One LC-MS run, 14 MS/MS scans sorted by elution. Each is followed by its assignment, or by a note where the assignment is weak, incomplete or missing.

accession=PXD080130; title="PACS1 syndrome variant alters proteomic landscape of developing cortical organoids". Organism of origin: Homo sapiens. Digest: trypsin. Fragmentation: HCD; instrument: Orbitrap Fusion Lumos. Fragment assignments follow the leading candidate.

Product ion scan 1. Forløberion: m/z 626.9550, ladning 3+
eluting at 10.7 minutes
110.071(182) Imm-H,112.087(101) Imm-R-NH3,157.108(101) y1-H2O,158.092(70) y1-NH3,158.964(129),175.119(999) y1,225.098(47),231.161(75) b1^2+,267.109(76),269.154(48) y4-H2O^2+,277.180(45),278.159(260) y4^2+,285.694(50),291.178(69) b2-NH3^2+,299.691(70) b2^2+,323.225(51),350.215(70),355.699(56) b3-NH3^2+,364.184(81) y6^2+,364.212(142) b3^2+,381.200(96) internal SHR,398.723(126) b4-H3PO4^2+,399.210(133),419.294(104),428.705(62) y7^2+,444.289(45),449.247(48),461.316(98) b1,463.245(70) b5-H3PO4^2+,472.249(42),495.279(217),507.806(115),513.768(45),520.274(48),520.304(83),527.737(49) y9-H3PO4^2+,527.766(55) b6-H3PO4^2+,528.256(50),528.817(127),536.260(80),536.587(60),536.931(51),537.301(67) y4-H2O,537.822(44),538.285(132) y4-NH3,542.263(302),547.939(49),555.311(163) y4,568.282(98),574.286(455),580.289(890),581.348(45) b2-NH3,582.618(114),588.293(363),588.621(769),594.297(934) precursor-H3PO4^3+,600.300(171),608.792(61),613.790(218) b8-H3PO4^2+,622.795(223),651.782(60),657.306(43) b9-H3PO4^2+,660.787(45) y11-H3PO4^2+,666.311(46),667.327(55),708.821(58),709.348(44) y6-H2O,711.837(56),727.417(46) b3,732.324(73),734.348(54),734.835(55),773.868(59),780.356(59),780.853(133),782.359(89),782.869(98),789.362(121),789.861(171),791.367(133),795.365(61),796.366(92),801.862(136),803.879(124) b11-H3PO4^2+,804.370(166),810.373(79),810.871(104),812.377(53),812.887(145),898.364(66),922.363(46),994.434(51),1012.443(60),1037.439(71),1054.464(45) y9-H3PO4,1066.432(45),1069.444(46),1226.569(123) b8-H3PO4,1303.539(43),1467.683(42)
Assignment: [TMTpro]-RHES[Phospho]EEGDSHRR - 0.99

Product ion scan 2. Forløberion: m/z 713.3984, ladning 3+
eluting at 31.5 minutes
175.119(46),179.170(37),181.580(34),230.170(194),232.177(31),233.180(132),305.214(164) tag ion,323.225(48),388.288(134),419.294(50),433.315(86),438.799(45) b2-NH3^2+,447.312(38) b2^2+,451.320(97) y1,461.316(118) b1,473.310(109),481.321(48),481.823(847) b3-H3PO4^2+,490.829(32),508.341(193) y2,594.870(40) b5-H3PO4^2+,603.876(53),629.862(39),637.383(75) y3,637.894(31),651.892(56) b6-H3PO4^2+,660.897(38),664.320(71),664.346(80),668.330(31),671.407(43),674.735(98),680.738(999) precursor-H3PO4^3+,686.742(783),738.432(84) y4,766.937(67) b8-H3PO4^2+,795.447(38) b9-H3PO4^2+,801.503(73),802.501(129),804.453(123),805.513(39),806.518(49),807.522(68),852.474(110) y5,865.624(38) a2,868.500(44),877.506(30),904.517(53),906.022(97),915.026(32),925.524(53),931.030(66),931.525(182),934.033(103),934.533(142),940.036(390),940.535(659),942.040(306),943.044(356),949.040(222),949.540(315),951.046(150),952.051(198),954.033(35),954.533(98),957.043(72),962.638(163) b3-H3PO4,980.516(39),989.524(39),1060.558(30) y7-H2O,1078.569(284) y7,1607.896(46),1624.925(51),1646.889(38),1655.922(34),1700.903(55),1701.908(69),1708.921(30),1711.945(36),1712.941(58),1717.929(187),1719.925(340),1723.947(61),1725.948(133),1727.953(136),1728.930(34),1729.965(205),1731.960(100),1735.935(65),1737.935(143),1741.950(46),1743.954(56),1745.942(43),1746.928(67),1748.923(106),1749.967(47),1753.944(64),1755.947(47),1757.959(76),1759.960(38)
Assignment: [TMTpro]-RK[TMTpro]S[Phospho]PENTEGK[TMTpro] - 0.99

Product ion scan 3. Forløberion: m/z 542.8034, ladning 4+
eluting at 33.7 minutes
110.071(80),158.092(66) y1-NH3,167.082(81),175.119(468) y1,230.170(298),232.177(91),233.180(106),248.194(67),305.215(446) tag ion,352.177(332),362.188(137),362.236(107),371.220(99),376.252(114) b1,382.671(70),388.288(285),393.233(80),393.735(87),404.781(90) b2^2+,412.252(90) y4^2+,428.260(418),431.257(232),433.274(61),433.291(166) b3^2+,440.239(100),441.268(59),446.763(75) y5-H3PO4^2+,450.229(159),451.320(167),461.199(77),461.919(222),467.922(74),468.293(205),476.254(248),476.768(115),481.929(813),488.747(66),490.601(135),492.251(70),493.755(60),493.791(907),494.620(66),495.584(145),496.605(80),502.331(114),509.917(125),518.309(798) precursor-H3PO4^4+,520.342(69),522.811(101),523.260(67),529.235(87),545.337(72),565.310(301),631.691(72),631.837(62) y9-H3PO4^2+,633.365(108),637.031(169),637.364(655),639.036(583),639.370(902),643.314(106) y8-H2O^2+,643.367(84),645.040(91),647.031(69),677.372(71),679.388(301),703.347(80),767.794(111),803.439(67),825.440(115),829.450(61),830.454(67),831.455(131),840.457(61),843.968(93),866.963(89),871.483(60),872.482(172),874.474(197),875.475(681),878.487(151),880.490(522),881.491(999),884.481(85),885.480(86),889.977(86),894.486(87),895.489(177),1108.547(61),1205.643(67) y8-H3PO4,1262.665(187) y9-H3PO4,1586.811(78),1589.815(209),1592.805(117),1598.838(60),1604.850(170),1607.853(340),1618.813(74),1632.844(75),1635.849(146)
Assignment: [TMTpro]-AK[TMTpro]GPSES[Phospho]SK[TMTpro]ER - 0.80

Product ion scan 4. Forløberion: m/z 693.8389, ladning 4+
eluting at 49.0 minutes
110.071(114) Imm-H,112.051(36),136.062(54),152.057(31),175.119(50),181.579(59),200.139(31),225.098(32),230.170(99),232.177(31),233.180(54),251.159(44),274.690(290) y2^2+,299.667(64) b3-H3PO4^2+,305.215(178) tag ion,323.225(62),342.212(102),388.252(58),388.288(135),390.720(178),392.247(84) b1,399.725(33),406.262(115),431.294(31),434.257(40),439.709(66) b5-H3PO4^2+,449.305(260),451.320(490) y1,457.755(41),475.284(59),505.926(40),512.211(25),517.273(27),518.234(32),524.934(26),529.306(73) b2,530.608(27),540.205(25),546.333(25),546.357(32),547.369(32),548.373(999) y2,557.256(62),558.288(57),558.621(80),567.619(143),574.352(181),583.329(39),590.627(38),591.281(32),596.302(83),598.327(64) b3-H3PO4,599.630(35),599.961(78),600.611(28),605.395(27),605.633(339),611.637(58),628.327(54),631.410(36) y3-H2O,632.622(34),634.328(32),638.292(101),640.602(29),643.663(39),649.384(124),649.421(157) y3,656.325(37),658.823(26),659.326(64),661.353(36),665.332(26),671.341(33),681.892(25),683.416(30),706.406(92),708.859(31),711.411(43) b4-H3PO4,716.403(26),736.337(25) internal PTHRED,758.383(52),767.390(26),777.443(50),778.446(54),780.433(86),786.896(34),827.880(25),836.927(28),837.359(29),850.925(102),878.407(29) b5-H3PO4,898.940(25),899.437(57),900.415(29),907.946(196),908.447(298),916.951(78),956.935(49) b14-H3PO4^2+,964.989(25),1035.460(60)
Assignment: [TMTpro]-SHS[Phospho]LS[Phospho]PTHREDGQNITPK[TMTpro] - 0.90

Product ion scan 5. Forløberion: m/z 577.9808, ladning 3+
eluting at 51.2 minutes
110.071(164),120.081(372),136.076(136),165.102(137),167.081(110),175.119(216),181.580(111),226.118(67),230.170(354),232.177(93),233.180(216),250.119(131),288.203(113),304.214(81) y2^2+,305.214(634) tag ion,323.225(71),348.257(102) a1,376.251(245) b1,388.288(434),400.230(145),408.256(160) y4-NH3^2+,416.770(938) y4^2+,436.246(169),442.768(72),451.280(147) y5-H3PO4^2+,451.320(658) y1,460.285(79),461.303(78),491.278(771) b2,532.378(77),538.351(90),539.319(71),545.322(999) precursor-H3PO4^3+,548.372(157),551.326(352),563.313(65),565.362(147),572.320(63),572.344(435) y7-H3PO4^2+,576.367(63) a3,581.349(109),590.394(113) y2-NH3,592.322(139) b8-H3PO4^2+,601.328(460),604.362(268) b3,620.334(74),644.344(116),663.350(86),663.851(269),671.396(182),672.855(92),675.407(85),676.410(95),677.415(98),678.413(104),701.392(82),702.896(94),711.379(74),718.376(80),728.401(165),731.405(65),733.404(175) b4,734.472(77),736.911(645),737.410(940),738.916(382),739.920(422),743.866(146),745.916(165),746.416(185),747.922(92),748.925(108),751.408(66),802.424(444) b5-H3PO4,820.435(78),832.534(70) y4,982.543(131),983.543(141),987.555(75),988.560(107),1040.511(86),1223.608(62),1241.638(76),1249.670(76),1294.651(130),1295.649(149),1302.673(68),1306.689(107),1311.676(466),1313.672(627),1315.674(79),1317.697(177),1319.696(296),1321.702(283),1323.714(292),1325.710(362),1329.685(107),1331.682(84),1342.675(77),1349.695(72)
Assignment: [TMTpro]-ADLES[Phospho]PQRK[TMTpro] - 0.99

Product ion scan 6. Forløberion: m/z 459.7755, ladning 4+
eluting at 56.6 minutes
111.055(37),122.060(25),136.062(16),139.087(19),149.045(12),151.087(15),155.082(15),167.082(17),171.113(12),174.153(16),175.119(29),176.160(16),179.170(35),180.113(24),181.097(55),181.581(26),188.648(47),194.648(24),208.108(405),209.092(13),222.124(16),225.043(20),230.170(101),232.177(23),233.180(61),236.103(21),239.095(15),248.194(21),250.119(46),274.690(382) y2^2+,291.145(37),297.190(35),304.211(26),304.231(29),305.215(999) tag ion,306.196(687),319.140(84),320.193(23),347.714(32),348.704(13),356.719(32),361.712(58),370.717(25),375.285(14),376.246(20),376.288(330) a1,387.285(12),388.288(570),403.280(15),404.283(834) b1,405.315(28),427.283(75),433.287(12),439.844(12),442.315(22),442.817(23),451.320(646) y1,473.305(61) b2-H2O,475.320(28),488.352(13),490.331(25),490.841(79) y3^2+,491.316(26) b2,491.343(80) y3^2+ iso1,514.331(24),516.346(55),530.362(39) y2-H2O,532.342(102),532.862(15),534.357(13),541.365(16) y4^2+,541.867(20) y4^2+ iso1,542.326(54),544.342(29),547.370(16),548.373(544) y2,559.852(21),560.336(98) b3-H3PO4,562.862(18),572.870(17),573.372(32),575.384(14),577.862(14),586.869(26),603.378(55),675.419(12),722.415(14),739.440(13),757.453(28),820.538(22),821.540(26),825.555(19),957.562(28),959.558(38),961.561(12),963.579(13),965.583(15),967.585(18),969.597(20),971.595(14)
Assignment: [TMTpro]-VSS[Phospho]PTK[TMTpro]PK[TMTpro] - 0.95

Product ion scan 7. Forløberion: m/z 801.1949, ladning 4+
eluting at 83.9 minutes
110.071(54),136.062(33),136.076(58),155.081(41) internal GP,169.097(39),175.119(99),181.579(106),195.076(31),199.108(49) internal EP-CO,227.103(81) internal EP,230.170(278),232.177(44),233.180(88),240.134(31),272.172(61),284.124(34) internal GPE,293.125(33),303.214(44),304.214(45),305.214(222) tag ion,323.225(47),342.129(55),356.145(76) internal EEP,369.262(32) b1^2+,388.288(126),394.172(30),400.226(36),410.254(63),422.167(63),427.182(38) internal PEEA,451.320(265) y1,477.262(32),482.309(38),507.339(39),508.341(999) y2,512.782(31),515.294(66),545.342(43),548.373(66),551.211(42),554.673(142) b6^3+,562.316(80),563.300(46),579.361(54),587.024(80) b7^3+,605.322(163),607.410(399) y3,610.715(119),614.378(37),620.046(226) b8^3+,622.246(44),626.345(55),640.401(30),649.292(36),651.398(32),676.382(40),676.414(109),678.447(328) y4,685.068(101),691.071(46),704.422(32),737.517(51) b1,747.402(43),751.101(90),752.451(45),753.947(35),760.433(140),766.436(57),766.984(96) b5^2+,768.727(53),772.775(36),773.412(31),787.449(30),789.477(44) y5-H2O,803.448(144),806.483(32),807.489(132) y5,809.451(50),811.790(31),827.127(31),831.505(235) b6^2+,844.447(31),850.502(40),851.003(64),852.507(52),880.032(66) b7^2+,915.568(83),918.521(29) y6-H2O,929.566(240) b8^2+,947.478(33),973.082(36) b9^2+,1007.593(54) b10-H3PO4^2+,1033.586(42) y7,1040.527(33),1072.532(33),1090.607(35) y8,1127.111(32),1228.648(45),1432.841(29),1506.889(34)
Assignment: [TMTpro]-K[TMTpro]FSK[TMTpro]EEPVSS[Phospho]GPEEAVGK[TMTpro] - 0.85 / [TMTpro]-K[TMTpro]FSK[TMTpro]EEPVS[Phospho]SGPEEAVGK[TMTpro] - 0.15
Too few site-determining ions to place the modification firmly.

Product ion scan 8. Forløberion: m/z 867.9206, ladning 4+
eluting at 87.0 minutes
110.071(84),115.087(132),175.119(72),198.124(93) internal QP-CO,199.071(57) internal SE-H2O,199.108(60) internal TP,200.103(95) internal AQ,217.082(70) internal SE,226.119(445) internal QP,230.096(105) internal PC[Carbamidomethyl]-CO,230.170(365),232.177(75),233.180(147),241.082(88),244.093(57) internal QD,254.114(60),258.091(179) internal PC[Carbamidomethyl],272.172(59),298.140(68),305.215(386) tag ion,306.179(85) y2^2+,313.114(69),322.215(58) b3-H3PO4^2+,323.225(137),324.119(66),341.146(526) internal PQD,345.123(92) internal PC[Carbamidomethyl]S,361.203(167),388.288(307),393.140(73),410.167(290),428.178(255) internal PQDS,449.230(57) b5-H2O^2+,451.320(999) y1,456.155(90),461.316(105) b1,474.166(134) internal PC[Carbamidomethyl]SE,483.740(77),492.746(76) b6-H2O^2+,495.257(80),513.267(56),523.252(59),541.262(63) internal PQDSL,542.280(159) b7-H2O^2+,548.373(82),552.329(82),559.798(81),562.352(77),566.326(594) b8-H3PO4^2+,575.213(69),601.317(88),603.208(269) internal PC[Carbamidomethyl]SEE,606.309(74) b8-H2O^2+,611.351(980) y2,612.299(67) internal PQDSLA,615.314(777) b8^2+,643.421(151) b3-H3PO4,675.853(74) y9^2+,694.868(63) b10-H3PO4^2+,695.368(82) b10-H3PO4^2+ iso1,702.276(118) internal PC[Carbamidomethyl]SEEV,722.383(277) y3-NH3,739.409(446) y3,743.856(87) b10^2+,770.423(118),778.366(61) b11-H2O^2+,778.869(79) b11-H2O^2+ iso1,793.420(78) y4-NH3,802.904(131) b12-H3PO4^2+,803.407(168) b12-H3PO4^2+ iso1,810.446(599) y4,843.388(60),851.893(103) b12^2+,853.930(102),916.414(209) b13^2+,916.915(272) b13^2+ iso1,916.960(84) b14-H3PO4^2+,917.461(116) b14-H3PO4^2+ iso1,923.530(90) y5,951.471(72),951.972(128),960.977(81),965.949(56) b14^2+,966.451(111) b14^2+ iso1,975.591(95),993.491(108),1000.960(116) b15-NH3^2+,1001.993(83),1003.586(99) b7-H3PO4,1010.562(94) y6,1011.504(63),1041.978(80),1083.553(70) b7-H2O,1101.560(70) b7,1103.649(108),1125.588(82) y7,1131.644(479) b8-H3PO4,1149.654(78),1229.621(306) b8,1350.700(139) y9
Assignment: [TMTpro]-RIS[Phospho]SSSVQPC[Carbamidomethyl]SEEVSTPQDSLAQC[Carbamidomethyl]K[TMTpro] - 0.65 / [TMTpro]-RISSS[Phospho]SVQPC[Carbamidomethyl]SEEVSTPQDSLAQC[Carbamidomethyl]K[TMTpro] - 0.20 / [TMTpro]-RISS[Phospho]SSVQPC[Carbamidomethyl]SEEVSTPQDSLAQC[Carbamidomethyl]K[TMTpro] - 0.10 / [TMTpro]-RISSSS[Phospho]VQPC[Carbamidomethyl]SEEVSTPQDSLAQC[Carbamidomethyl]K[TMTpro] - 0.05
Too few site-determining ions to place the modification firmly.

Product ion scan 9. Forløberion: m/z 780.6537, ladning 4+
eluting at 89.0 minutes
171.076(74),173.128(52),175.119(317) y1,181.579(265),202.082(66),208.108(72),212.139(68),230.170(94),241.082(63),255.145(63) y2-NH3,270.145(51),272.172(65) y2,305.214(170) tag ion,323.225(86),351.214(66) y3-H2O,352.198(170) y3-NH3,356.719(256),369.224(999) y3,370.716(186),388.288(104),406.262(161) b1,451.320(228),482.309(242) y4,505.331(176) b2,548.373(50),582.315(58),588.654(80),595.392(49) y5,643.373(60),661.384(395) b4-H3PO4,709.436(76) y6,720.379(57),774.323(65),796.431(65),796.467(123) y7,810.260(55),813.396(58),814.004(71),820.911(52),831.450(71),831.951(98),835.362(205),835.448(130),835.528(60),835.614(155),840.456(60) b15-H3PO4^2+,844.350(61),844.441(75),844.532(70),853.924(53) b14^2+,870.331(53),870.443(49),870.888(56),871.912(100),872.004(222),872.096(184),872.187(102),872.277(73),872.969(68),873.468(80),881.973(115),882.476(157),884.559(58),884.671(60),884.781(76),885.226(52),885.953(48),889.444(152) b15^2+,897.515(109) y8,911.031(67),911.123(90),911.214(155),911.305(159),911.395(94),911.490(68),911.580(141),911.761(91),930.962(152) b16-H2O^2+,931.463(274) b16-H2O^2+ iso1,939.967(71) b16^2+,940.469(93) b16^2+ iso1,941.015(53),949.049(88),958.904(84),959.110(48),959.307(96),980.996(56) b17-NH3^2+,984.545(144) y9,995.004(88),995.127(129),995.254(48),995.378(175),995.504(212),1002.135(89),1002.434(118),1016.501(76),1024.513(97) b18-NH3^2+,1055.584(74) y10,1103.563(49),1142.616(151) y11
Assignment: [TMTpro]-TVSS[Phospho]PPTSPRPGSAATVSASTSNIIPPR - 0.65 / [TMTpro]-TVS[Phospho]SPPTSPRPGSAATVSASTSNIIPPR - 0.20 / [TMTpro]-TVSSPPTS[Phospho]PRPGSAATVSASTSNIIPPR - 0.10
Too few site-determining ions to place the modification firmly.

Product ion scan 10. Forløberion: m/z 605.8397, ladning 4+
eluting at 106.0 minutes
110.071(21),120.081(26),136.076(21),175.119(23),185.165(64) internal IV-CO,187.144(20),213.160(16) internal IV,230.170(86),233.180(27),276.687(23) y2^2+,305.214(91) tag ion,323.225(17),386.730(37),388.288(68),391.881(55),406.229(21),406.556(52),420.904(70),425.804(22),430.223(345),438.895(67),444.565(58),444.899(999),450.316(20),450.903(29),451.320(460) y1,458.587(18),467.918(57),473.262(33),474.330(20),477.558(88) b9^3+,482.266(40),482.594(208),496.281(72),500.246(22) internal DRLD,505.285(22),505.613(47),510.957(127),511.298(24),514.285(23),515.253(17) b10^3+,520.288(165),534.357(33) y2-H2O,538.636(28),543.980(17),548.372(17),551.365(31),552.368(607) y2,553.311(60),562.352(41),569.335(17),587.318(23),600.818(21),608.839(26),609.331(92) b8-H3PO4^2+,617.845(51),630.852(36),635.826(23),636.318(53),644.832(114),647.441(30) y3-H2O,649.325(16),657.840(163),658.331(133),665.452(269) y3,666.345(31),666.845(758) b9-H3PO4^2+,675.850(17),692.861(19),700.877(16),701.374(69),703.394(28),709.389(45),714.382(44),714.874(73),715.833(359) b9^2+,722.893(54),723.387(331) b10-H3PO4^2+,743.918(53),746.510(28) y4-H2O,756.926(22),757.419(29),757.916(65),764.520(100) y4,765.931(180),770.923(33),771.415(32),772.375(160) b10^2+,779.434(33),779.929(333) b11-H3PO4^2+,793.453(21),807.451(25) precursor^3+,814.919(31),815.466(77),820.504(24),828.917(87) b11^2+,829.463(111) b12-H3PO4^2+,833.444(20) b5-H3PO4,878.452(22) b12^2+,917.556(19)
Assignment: [TMTpro]-S[Phospho]TSRDRLDDIIVLTK[TMTpro] - 0.50 / [TMTpro]-ST[Phospho]SRDRLDDIIVLTK[TMTpro] - 0.25 / [TMTpro]-STS[Phospho]RDRLDDIIVLTK[TMTpro] - 0.25
Too few site-determining ions to place the modification firmly.

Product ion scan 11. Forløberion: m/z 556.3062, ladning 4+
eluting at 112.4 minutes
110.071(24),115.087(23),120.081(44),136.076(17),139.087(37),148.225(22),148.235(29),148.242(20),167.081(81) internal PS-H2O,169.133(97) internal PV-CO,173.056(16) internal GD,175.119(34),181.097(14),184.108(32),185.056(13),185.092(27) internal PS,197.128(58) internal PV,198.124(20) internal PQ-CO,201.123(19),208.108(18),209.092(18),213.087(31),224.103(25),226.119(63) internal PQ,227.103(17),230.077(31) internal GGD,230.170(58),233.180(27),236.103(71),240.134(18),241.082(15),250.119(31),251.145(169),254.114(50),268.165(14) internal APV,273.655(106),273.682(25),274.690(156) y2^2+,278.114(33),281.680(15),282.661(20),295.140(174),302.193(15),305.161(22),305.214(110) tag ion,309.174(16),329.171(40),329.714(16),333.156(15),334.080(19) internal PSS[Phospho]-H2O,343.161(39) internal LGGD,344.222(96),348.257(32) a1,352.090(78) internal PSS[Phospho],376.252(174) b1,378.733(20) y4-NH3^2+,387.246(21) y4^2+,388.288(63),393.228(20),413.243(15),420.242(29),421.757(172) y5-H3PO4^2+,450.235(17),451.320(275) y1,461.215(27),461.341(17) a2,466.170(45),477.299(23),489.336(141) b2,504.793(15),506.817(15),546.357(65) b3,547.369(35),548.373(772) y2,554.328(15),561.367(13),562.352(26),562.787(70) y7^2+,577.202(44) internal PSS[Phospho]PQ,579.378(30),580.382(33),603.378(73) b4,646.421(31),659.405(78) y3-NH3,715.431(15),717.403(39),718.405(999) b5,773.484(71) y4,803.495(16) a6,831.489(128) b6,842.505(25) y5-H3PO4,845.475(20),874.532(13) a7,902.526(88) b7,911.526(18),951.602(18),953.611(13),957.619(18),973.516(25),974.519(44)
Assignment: [TMTpro]-ALGGDLAPVPSS[Phospho]PQPK[TMTpro] - 0.95

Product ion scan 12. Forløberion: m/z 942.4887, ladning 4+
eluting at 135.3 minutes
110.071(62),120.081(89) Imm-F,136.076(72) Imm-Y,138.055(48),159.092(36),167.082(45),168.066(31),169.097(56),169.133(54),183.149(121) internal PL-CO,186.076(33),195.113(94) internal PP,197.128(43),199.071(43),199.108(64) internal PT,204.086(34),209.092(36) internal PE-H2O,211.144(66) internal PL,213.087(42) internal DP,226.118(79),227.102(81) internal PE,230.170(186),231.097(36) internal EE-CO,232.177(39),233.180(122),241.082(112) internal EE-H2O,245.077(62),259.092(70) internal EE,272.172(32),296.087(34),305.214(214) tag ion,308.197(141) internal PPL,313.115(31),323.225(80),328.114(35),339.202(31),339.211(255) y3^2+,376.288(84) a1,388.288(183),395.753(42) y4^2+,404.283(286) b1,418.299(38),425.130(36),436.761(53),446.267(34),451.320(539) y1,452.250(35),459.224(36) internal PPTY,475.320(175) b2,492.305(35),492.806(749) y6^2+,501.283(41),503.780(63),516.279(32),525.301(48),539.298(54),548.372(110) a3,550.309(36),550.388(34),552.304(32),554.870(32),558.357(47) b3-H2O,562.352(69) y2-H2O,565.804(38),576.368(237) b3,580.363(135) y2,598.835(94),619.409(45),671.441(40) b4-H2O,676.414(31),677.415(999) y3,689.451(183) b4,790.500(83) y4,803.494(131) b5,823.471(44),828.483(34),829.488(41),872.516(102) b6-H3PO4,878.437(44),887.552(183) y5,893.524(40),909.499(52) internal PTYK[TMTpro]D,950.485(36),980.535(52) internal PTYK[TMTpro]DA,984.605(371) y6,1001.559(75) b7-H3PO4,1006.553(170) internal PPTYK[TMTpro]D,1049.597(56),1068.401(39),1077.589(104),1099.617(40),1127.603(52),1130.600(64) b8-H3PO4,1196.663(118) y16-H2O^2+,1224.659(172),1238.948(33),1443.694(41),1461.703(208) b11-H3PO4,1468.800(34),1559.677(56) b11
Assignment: [TMTpro]-VATLNS[Phospho]EEESDPPTYK[TMTpro]DAFPPLPEK[TMTpro] - 0.99

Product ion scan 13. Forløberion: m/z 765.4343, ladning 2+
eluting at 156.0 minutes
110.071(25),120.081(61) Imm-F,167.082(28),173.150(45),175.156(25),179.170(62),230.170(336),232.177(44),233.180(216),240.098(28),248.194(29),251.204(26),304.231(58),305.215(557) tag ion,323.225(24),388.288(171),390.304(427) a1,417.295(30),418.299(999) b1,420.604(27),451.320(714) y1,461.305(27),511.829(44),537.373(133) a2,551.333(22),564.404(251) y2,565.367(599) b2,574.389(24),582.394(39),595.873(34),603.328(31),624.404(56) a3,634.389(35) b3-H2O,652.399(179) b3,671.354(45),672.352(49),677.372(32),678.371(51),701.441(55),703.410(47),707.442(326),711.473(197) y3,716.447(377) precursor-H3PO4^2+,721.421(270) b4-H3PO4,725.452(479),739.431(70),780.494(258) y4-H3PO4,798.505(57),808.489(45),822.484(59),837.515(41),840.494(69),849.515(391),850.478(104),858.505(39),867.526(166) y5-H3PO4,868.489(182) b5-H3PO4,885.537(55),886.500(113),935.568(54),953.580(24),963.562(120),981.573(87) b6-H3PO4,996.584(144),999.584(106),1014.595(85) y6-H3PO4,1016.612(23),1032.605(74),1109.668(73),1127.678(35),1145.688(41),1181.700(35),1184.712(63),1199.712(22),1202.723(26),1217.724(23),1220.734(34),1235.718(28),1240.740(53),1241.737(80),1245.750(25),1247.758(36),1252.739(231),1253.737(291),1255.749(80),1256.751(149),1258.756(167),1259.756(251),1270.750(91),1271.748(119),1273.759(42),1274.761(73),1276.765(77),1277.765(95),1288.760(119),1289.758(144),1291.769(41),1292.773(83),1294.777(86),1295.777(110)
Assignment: [TMTpro]-LFSS[Phospho]FLK[TMTpro] - 0.95

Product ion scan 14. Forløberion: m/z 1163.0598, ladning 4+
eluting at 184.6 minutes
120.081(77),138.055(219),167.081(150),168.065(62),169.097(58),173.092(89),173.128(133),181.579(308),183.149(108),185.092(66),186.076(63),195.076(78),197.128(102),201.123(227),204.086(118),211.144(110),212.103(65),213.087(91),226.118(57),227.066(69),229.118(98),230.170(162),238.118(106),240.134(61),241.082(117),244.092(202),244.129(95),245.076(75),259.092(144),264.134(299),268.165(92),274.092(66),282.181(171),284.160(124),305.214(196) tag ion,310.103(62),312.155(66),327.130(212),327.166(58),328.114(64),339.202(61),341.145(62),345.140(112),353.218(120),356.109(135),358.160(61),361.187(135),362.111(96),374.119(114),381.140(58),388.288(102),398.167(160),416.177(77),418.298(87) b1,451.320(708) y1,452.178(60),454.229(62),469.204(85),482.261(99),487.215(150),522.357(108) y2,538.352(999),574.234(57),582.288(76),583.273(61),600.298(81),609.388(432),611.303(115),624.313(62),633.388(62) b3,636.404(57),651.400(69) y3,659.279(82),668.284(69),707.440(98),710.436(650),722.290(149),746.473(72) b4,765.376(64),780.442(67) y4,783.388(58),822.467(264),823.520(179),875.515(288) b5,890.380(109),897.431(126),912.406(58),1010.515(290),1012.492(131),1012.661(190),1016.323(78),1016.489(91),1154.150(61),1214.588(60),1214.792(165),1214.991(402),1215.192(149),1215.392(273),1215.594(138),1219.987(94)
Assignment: [TMTpro]-LNTLEPLEDQDLPM[Oxidation]NELDESEEEEMIT[Phospho]VVLEEAK[TMTpro] - 0.25 / [TMTpro]-LNTLEPLEDQDLPMNELDES[Phospho]EEEEM[Oxidation]ITVVLEEAK[TMTpro] - 0.20 / [TMTpro]-LNTLEPLEDQDLPM[Oxidation]NELDES[Phospho]EEEEMITVVLEEAK[TMTpro] - 0.15
Too few site-determining ions to place the modification firmly.